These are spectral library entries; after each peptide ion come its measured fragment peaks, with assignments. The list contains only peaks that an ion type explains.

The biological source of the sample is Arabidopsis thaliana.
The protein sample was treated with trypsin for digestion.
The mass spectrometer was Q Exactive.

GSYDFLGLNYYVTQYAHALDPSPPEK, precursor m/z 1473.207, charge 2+
picco 470.256: 257 <y4>, picco 570.218: 32 <b5>, picco 654.346: 266 <y6>
picco 665.301: 27 <b6-H2O>, picco 769.374: 38 <y7>, picco 835.401: 35 <b8-H2O>
picco 953.504: 44 <y9>, picco 1090.555: 41 <y10>, picco 1161.592: 115 <y11>
picco 1324.653: 157 <y12>, picco 1553.769: 417 <y14>, picco 1652.842: 147 <y15>
picco 1815.890: 310 <y16>, picco 2093.019: 286 <y18>, picco 2263.096: 460 <y20>
picco 2292.063: 999 <b20>
P(correct): 99%

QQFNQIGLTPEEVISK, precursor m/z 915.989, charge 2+
picco 387.166: 65 <b3-NH3>, picco 501.207: 102 <b4-NH3>, picco 518.237: 58 <b4>
picco 568.300: 71 <internal PEEVI>, picco 575.345: 58 <y5>, picco 629.271: 296 <b5-NH3>
picco 646.298: 25 <b5>, picco 742.350: 119 <b6-NH3>, picco 759.379: 30 <b6>
picco 801.439: 516 <y7>, picco 884.471: 29 <y8-H2O>, picco 902.486: 290 <y8>
picco 906.983: 378 <prec-H2O^2>, picco 911.477: 55 <b8-H2O>, picco 1012.520: 106 <b9-H2O>
picco 1015.570: 79 <y9>, picco 1054.579: 60 <y10-H2O>, picco 1072.593: 999 <y10>
picco 1185.675: 441 <y11>, picco 1296.715: 100 <y12-NH3>, picco 1313.735: 73 <y12>
picco 1427.784: 190 <y13>, picco 1466.728: 103 <b13-H2O>, picco 1574.850: 275 <y14>
P(correct): 99%

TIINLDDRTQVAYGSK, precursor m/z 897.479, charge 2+
picco 507.261: 193 <y5-H2O>, picco 525.268: 342 <y5>, picco 585.810: 91 <b10^2>
picco 624.342: 124 <y6>, picco 676.842: 84 <y12^2>, picco 733.876: 176 <y13^2>
picco 790.411: 656 <y14^2>, picco 836.420: 172 <y8-NH3>, picco 846.951: 44 <y15^2>
picco 853.444: 52 <y8>, picco 888.470: 580 <prec-H2O^2>, picco 1009.544: 232 <y9>
picco 1124.575: 369 <y10>, picco 1170.613: 315 <b10>, picco 1269.685: 590 <b11>
picco 1312.724: 221 <a12>, picco 1340.720: 863 <b12>, picco 1352.686: 271 <y12>
picco 1449.702: 170 <y13-NH3>, picco 1466.729: 999 <y13>, picco 1475.786: 392 <a13>
picco 1503.783: 762 <b13>, picco 1560.815: 693 <b14>, picco 1579.806: 729 <y14>
P(correct): 99%